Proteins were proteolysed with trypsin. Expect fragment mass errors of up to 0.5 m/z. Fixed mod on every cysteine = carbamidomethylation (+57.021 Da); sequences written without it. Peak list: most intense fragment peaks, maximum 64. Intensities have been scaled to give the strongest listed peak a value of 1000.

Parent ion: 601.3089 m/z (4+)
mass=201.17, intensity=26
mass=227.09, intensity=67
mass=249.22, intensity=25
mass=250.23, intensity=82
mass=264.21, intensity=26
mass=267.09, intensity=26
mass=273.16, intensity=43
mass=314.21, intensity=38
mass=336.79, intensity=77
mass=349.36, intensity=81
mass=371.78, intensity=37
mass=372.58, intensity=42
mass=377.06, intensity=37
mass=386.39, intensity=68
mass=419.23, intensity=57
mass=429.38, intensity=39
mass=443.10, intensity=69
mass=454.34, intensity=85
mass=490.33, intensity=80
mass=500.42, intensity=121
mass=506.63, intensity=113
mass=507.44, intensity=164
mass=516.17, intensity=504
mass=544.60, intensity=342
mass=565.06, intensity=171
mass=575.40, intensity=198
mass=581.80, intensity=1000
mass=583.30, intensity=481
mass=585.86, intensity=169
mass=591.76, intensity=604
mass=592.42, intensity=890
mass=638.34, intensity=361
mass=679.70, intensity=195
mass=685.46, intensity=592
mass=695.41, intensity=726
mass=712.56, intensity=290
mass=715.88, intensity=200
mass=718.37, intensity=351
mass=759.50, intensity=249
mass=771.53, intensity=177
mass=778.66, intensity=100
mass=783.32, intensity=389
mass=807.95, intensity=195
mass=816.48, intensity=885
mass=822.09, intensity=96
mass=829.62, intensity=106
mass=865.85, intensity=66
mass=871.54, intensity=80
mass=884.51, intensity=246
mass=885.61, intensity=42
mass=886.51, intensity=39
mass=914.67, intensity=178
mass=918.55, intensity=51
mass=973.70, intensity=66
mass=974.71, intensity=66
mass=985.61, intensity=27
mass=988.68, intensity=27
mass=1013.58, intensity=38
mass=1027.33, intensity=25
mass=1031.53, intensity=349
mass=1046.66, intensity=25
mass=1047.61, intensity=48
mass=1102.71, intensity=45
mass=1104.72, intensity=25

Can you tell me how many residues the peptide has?
19 residues in total.

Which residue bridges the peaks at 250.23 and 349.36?
Taking the difference yields 99.13, in agreement with valine (V), residue mass 99.07.

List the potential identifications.
LK(+8.01)VPEPVNQNIYEM(+15.99)NR(+10.01)EER(+10.01) (prob. 0.99)

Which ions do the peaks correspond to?
m/z 250.23: b2
m/z 314.21: y2
m/z 336.79: b6²⁺
m/z 349.36: b3
m/z 386.39: b7²⁺
m/z 429.38: b4-NH3
m/z 500.42: y7²⁺
m/z 507.44: b9²⁺
m/z 544.60: y12³⁺
m/z 575.40: b5
m/z 581.80: y8²⁺
m/z 638.34: y9²⁺
m/z 685.46: y16³⁺
m/z 695.41: y10²⁺
m/z 718.37: y17³⁺
m/z 759.50: y11²⁺
m/z 771.53: b7
m/z 816.48: y12²⁺
m/z 865.85: y13²⁺
m/z 914.67: y14²⁺
m/z 1013.58: b9

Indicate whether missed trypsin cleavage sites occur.
No site was missed.

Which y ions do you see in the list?
y2, y7, y8, y9, y10, y11, y12, y13, y14, y16 and y17.

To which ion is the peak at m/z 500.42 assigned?
The ion y7²⁺ accounts for m/z 500.42: the last 7 residues (EMNREER), charge 2+.

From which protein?
Glutamine synthetase (glnA, P0A040), residues 364 to 382; the same sequence is also encoded elsewhere (other genes: 3).